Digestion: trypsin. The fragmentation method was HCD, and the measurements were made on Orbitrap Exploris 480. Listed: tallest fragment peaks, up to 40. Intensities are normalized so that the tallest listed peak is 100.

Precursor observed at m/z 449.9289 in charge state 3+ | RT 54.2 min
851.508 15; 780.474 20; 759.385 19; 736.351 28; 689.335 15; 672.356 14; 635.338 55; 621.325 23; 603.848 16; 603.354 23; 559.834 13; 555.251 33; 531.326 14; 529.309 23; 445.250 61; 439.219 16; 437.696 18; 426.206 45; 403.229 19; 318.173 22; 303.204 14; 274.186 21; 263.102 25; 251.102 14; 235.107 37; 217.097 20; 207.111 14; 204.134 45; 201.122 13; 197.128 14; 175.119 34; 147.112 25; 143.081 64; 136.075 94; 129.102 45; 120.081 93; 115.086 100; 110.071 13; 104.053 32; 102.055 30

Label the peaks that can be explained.
147.112 y1 +K | 204.134 y2 +G | 303.204 y3 +V | 780.474 y7 | 851.508 y8 +A | 531.326 y10++ +PL | 559.834 y11++ +G | 603.354 y12++ +S | 143.081 b2 +AA | 129.102 y1-H2O | 115.086 a2 | 110.071 imm H

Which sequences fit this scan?
* AASGPLAHQVLVGK (99%)